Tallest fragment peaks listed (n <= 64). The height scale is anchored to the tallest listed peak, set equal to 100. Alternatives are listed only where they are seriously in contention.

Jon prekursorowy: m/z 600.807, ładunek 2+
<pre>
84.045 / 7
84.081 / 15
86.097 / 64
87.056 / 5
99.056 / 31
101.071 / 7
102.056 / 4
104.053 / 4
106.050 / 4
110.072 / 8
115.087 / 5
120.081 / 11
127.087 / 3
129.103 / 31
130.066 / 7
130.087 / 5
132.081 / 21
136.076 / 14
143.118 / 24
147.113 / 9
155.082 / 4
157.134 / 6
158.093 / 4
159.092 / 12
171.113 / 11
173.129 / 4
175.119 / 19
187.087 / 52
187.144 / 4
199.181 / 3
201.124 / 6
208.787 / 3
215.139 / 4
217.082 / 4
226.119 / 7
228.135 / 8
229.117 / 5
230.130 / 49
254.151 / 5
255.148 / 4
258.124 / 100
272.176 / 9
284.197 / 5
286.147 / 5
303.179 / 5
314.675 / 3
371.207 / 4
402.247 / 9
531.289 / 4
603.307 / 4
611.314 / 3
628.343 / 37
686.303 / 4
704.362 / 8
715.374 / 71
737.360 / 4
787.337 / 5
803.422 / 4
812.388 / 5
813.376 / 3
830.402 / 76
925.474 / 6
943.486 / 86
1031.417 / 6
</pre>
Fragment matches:
258.124 → b2
943.486 → y8
830.402 → y7
715.374 → y6
86.097 → imm(L/I)
230.130 → a2
628.343 → y5
175.119 → y1
159.092 → imm(W)
402.247 → y3
228.135 → VQ internal
84.045 → imm(E-H2O)
101.071 → imm(Q)
201.124 → LD-CO internal
925.474 → y8-H2O
229.117 → LD internal
303.179 → y2
812.388 → y7-H2O
102.056 → imm(E)
371.207 → b3
531.289 → y4
158.093 → y1-NH3
314.675 → y5²⁺
611.314 → y5-NH3
813.376 → y7-NH3
Leading candidate: AWLDSPEVQR - confident, 99%
Modifications: none
Chemical formula: C53H81N15O17
Intensity explained: 62%
Bonds covered: 8 of 9
Observed mass: 1199.599 Da

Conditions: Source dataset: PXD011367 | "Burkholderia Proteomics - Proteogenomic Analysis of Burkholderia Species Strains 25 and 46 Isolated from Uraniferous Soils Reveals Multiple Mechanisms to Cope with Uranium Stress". This one is from Burkholderia sp. H5.7(2011). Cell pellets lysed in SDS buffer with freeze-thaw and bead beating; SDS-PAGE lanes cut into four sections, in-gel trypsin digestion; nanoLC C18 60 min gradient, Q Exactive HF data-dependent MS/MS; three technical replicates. Sample details: strain: SRS-46; genome: SAMN08567954; material: cells; treatment: uranyl nitrate; dose: 1000 µM uranium; time: 1 day; medium: 4 M medium with 0.04% yeast extract. The proteins were cleaved with trypsin.